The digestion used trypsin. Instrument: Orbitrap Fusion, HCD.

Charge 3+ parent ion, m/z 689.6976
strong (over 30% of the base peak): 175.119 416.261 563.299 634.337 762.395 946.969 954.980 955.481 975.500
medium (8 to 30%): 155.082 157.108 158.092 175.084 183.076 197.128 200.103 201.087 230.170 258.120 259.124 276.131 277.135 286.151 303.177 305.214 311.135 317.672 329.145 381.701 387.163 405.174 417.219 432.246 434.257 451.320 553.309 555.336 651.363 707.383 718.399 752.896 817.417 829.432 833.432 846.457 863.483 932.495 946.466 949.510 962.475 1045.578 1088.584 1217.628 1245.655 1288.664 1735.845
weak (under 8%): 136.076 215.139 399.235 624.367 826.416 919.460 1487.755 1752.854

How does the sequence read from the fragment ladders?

The precursor's neutral mass is 2066.071 Da, given m/z 689.6976 and charge 3+.

y series, reading in from the C-terminus, initial value water plus a proton (19.018):
y1 175.119: +156.101 = R
y2 303.177: +128.058 = Q
y3 416.261: +113.084 = L/I
y(n) 863.483: +447.222 = a gap that this step does not resolve
The whole peptide (MH+) lies 1203.60 above the last y ion, matching a gap that this step does not resolve

From the N-terminus, the b series, with one proton (1.007) as its origin:
b1 434.257: +433.250 = E with the terminal +304.21
b2 563.299: +129.042 = E
b3 634.337: +71.038 = A
b4 762.395: +128.058 = Q
b5 833.432: +71.037 = A
b6 962.475: +129.043 = E

From b 962.475, y 863.483 and the neutral mass: 242.13 = a gap that may be E + L/I (this step gives no order)

These steps get as far as (tmtpro)-EEAQAE<gap 242.13><gap 447.222>LQR, leaving the gaps open. L stands for leucine or isoleucine, which have the same mass.

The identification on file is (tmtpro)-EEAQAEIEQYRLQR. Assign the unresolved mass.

242.13 Da is IE, whose residues add up to 242.127.
447.222 Da is QYR, whose residues add up to 447.223.
Its calculated mass is 2066.072 Da, and the precursor gives 2066.071.

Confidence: high, 99%
What each peak is: 175.119 y1, 563.299 b2, 634.337 b3, 762.395 b4, 416.261 y3, 975.500 y7-NH3, 434.257 b1, 962.475 b6, 846.457 y6-NH3, 553.309 y8 2+, 752.896 y12 2+, 432.246 y6 2+, 303.177 y2, 817.417 y13 2+, 200.103 AQ internal, 201.087 EA internal, 1288.664 y10-NH3, 718.399 y5-NH3, 311.135 EAQ-H2O internal, 1088.584 y8-NH3, 833.432 b5, 1217.628 y9-NH3, 329.145 EAQ internal, 305.214 tag ion, 555.336 y4-NH3, 158.092 y1-NH3, 183.076 EA-H2O internal, 157.108 y1-H2O, 863.483 y6, 286.151 y2-NH3, 136.076 immonium Y, 826.416 b11 2+, 1487.755 y12-NH3, 399.235 y3-NH3